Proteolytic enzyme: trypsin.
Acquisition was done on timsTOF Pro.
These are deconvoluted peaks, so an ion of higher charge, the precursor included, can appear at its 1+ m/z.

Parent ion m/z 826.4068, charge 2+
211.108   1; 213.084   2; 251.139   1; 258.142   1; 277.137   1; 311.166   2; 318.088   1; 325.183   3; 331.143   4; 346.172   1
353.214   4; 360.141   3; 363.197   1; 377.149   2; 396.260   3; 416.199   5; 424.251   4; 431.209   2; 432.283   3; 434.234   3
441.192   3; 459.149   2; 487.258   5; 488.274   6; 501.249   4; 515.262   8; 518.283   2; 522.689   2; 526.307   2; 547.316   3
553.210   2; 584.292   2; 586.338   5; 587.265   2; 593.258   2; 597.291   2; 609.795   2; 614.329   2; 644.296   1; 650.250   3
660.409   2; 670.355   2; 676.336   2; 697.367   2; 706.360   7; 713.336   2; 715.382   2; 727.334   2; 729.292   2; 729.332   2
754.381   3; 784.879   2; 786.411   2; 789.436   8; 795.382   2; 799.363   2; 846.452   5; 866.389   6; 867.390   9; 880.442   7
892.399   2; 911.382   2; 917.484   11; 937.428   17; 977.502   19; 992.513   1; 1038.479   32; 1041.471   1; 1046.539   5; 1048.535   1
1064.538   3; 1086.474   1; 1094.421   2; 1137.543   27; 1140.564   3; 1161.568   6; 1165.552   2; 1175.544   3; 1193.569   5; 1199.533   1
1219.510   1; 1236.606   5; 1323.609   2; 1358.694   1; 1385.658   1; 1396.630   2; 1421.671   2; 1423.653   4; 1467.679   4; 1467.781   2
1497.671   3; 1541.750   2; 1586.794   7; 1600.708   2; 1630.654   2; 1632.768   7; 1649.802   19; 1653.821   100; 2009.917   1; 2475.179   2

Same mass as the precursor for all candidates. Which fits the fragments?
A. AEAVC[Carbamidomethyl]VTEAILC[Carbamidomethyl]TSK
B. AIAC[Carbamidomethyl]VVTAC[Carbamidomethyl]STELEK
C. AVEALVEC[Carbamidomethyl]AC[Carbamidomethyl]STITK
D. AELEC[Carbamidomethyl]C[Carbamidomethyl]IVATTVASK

Option B: AIAC[Carbamidomethyl]VVTAC[Carbamidomethyl]STELEK. The b and y ions that match come to 0 for A, 14 for B, 0 for C and 0 for D.

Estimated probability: 99%
Assignments: 518.283 -> y4, 706.360 -> y6, 866.389 -> y7, 937.428 -> y8, 1038.479 -> y9, 1137.543 -> y10, 1236.606 -> y11, 1396.630 -> y12, 1467.679 -> y13, 416.199 -> b4, 515.262 -> b5, 614.329 -> b6, 715.382 -> b7, 786.411 -> b8, 258.142 -> y2-H2O, 501.249 -> y4-NH3, 609.795 -> y11-H2O++, 697.367 -> b7-H2O, 586.338 -> a6, 331.143 -> int AC[Carbamidomethyl]V